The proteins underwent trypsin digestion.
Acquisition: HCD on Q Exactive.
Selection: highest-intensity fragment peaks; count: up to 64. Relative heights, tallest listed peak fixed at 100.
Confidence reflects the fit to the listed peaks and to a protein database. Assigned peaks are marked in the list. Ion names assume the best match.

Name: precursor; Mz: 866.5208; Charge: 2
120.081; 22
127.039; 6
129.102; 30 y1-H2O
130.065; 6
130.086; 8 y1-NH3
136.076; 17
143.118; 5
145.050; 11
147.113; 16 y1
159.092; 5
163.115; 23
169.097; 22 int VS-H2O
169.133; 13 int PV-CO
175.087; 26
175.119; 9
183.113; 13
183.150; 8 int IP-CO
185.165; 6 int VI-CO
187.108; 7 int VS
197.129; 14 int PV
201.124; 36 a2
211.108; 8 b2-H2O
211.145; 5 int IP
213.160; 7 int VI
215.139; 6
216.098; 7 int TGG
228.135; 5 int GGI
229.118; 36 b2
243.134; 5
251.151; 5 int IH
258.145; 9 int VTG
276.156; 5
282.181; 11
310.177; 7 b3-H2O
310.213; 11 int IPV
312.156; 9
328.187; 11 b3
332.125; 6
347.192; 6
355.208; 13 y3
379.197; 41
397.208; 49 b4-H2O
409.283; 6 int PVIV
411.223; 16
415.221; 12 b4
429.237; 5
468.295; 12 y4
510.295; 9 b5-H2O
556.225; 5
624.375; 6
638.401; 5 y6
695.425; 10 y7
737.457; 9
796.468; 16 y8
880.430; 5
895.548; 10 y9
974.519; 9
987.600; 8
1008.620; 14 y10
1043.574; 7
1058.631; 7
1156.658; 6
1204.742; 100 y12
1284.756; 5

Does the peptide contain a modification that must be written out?
No, none.

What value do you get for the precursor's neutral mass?
1731.027 Da, from (m/z − 1.00728) × 2.

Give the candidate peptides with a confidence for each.
  EVVSIPVIVTGGIIHAK (99%)

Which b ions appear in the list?
b2, b3 and b4.

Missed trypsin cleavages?
No.